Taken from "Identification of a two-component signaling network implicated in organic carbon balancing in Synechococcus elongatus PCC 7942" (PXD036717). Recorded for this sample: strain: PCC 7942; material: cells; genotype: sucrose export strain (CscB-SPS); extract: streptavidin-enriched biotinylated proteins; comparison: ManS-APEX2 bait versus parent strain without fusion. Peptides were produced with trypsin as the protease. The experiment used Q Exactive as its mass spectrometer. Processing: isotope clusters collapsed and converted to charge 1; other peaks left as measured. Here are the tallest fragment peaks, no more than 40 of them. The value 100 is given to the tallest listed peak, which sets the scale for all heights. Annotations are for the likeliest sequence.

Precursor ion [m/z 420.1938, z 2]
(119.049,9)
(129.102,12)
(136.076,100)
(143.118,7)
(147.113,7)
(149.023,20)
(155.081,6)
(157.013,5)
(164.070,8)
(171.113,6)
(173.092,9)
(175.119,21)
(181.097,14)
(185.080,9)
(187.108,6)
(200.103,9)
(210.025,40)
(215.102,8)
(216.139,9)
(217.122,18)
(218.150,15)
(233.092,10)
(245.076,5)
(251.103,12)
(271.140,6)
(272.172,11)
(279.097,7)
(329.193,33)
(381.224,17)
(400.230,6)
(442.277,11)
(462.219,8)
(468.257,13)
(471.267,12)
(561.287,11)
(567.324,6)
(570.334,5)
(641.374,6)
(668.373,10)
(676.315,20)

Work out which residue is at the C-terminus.
Lysine, i.e. K.

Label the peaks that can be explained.
mz,ion
129.102,y1-H2O+
136.076,imm. Y
147.113,y1+
218.150,y2+
251.103,a2+
279.097,b2+
462.219,y4+
561.287,y5+
676.315,y6+

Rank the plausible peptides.
YDVDEAK, 99%